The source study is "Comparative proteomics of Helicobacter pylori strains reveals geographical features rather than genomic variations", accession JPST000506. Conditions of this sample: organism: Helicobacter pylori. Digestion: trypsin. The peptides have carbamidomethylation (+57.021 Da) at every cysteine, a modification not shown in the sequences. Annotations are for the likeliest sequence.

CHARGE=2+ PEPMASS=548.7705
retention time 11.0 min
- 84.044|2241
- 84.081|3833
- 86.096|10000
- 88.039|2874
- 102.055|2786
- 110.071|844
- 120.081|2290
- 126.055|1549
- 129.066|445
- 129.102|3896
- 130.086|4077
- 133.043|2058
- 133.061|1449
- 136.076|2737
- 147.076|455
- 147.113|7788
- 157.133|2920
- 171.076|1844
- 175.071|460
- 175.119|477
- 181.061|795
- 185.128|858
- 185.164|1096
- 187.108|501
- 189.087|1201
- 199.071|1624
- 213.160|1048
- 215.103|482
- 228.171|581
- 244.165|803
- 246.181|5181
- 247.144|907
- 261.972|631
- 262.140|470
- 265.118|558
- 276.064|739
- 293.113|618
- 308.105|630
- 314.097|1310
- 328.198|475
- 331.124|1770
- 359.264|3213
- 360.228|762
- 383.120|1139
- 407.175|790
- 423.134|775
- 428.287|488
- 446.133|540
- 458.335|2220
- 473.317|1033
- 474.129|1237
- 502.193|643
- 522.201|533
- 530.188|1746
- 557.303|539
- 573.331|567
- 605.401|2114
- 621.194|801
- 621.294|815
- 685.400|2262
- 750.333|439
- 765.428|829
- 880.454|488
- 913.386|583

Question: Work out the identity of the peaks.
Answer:
mz,ion
147.113,y1
246.181,y2
359.264,y3
458.335,y4
605.401,y5
765.428,y6
880.454,y7
129.102,y1-H2O
130.086,y1-NH3
228.171,y2-H2O
199.071,b2-H2O
314.097,b3-H2O
474.129,b4-H2O
621.194,b5-H2O
102.055,a1
189.087,a2
185.164,int(VI-CO)
213.160,int(VI)
247.144,int(FV)
276.064,int(DC)
308.105,int(CF)
360.228,int(FVI)
407.175,int(CFV)
423.134,int(DCF)
522.201,int(DCFV)
84.044,imm(E-H2O)
84.081,imm(K-NH3)
86.096,imm(L/I)
88.039,imm(D)
120.081,imm(F)
133.043,imm(C(cam))

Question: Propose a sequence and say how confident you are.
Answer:
#1 ESDCFVIVK [confident]

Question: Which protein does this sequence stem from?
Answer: Metalloendopeptidase like protein (NCTC13338_01021, A0A377IRH3, Helicobacter pylori), residues 470 to 478; number of other genes with the same peptide: 33.

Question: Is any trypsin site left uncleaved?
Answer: Missed sites: 0.

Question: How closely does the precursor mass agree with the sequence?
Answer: m/z calculated: 548.7708. Resulting error: -0.5 ppm.

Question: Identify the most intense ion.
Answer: m/z 86.096 is labelled imm(L/I), which refers to the immonium ion of leucine or isoleucine.